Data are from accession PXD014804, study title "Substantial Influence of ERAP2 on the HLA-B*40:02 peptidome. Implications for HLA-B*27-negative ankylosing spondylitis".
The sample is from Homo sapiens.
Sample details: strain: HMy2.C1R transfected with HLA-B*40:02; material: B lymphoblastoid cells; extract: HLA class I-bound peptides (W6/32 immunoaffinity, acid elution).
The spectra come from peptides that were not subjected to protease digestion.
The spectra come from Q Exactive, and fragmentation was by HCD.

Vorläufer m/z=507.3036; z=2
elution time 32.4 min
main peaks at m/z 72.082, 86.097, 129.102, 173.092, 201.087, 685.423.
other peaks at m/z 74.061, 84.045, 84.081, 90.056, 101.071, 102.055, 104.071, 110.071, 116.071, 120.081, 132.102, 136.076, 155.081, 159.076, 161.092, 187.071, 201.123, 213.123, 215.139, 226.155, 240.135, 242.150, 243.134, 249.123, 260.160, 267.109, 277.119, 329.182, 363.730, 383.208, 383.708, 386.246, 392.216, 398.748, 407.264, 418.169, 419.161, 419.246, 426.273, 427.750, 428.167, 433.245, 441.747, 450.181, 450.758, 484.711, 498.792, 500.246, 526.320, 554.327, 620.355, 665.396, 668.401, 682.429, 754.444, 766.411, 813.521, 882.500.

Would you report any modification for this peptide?
Modifications to report: none.

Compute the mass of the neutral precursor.
1012.593 Da, obtained as 2 × (m/z − 1.00728).

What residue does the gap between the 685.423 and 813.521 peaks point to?
A residue mass of 128.095, that of lysine (K), matches the observed gap of 128.098.

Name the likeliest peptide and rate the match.
AEKPKTVQL - firm

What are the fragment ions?
685.423 [y6] | 173.092 [a2] | 86.097 [Imm-L/I] | 72.082 [Imm-V] | 201.087 [b2] | 441.747 [b8^2] | 84.081 [Imm-K-NH3] | 132.102 [y1] | 243.134 [y2-NH3] | 242.150 [y2-H2O] | 407.264 [y7^2] | 813.521 [y7] | 226.155 [internal-KP] | 754.444 [b7] | 102.055 [Imm-E] | 554.327 [b5] | 260.160 [y2] | 668.401 [y6-NH3] | 498.792 [prec-NH3^2] | 426.273 [internal-PKTV] | 398.748 [y7-NH3^2] | 84.045 [Imm-E-H2O] | 74.061 [Imm-T] | 101.071 [Imm-Q] | 329.182 [b3] | 433.245 [b8-NH3^2] | 201.123 [internal-TV] | 882.500 [b8]